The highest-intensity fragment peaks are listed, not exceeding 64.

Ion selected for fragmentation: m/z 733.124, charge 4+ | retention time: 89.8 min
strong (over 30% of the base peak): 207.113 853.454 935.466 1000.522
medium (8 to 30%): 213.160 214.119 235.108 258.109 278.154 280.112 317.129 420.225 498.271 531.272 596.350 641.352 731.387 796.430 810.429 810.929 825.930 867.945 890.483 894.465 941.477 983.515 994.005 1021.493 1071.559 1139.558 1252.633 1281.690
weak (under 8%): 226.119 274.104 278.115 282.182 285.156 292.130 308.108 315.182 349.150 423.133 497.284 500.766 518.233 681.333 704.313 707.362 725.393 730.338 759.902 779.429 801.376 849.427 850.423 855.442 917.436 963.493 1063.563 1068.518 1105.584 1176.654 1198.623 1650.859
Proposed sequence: AYGGVSGEMLWKPANSPLAFGAEVNHVK
Confidence in the match: 90%
Other candidates: -
Chemical formula: C133H201N35O38S | Calculated mass: 2928.4592 Da | Share of listed intensity explained: 45% | Cleavages seen: 12 of 27 | Source protein: YjbH domain-containing protein (Pden_4134, A1B9K4) | Residues: 561-588 | Residues the ladder does not order: A1-Y2, V5-K12, P13-S16, P17-L18, N25-K28
Peak labels:
- 207.113: a2
- 853.454: y8
- 1000.522: y9
- 235.108: b2
- 1071.559: y10
- 825.930: y16(2+)
- 796.430: y7
- 596.350: y5
- 641.352: y12(2+)
- 258.109: internal GAE
- 1281.690: y12
- 214.119: internal GGV
- 1650.859: y16
- 725.393: y6
- 349.150: b4
- 500.766: y9(2+)
- 274.104: internal SGE
- 282.182: internal PLA
- 285.156: y8(3+)
- 278.115: internal YGG
- 497.284: y4
- 292.130: b3
Probable co-eluting peptide: LVGALNEHLLASSYSLPQMR, 3+, precursor 733.73. Ions: b2 213.160, y4 531.272, y6 731.387, y9 1068.518, y10 1139.558, y11 1252.633

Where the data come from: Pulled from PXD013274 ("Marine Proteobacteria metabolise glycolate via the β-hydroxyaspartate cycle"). The sample derives from Paracoccus denitrificans PD1222. Recorded for this sample: strain: PD1222; material: cells; time: mid-exponential phase; extract: SDS lysate, tryptic peptides (SP3). Digestion of the proteins employed trypsin. Data were collected on Q Exactive.